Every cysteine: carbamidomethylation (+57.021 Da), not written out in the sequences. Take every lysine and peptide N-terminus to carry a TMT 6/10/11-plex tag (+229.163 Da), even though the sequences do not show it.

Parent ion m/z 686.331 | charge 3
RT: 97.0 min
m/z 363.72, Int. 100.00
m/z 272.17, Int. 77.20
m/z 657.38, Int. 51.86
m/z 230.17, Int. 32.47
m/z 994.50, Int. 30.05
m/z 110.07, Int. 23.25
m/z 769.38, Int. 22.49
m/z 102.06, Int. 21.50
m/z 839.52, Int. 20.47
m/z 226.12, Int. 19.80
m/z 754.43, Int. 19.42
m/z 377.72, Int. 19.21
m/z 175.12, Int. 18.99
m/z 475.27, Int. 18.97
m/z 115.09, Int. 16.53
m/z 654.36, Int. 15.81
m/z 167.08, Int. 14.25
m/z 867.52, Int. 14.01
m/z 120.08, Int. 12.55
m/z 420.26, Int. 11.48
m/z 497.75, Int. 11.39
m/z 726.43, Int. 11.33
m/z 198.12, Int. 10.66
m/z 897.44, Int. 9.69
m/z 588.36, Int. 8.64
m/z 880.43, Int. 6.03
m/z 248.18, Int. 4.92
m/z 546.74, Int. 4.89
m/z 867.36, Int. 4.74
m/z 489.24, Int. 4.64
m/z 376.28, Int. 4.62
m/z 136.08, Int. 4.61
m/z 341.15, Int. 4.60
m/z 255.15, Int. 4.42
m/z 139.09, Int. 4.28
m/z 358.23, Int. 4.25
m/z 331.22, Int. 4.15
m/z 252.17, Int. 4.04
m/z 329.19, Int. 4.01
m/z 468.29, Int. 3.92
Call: TSGIS[Phospho]PLPQDGELT[Phospho]PR - near certain
Matched intensity: 60%
Bonds covered: 7 of 15
Neutral mass: 2055.971 Da
Labelled peaks:
| m/z | ion |
|---|---|
| 102.06 | imm(E) |
| 175.12 | y1 |
| 198.12 | int. PQ-CO |
| 226.12 | int. PQ |
| 230.17 | cleaved tag |
| 255.15 | y2-NH3 |
| 272.17 | y2 |
| 331.22 | b1 |
| 341.15 | int. PQD |
| 468.29 | y4-H3PO4 |
| 475.27 | b3 |
| 497.75 | y9-H3PO4++ |
| 546.74 | y9++ |
| 588.36 | b4 |
| 654.36 | y6-H3PO4 |
| 657.38 | b5-H3PO4 |
| 754.43 | b6-H3PO4 |
| 769.38 | y7-H3PO4 |
| 867.36 | y7 |
| 867.52 | b7-H3PO4 |
| 897.44 | y8-H3PO4 |
| 994.50 | y9-H3PO4 |

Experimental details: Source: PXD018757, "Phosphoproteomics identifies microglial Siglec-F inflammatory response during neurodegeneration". Source species: Mus musculus. The sample: method: TMT labelled, phosphopeptide enrichment, LC-MS/MS. Proteins were subjected to digestion with trypsin. These are HCD spectra.